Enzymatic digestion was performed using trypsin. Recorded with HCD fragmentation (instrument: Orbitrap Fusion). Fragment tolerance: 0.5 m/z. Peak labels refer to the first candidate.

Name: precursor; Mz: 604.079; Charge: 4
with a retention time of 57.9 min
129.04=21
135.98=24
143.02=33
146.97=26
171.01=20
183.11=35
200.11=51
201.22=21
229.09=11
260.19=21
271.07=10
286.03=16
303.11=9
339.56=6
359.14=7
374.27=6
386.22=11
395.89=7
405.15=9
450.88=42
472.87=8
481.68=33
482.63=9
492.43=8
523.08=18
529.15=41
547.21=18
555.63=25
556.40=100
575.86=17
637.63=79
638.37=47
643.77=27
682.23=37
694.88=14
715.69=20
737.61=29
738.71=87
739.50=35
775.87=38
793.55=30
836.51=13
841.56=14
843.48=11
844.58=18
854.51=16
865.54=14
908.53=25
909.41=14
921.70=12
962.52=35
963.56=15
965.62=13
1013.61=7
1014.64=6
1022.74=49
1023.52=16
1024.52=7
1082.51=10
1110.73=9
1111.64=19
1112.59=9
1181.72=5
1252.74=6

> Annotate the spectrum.
y1 +K = 146.97, y2 +I = 260.19, y7 = 865.54, y8 +P = 962.52, y8^2+ = 481.68, y12^2+ = 715.69, y13^2+ +R = 793.55, y15^2+ +ET = 908.53, y16^3+ +I = 643.77, y17^2+ +D = 1022.74, y17^3+ = 682.23, y19^3+ +AV = 738.71, b2 +AQ = 200.11, b3 +A = 271.07, y1-18 = 129.04, y17-18^2+ = 1013.61, b2-17 = 183.11, y8 M+1 = 963.56

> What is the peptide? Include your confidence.
#1 AQAVDIETRKPLEPESEFIIK [0.99]

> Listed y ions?
y1, y2, y7, y8, y12, y13, y15, y16, y17 and y19.

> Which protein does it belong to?
Cadherin-12 (Cdh12, Q5RJH3), residues 129 to 149.

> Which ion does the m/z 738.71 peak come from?
Peak m/z 738.71 -> y19^3+: the last 19 residues (AVDIETRKPLEPESEFIIK), charge 3+.